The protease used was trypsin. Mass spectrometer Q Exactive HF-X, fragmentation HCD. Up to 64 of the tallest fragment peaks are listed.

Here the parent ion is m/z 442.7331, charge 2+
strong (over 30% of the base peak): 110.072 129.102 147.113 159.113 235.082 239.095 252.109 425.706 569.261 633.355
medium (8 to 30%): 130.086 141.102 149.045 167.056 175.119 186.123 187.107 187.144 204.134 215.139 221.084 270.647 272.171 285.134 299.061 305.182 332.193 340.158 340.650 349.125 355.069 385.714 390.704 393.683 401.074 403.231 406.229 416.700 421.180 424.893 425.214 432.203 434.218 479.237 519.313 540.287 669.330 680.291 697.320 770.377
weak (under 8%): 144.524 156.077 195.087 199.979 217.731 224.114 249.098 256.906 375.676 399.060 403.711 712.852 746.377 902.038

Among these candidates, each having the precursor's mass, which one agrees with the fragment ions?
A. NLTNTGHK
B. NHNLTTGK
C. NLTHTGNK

It's B: NHNLTTGK. How many b and y ions does each candidate match? 2 for A, 9 for B and 2 for C.

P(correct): 99%
Marked peaks: imm. H at 110.07, y1-H2O at 129.10, y1-NH3 at 130.09, y1 at 147.11, y2-H2O at 186.12, y2-NH3 at 187.11, y2 at 204.13, a2 at 224.11, b2-NH3 at 235.08, b2 at 252.11, y3 at 305.18, b3-NH3 at 349.13, y7²⁺ at 385.71, y4 at 406.23, p-NH3²⁺ at 434.22, b4 at 479.24, y5 at 519.31, y6 at 633.36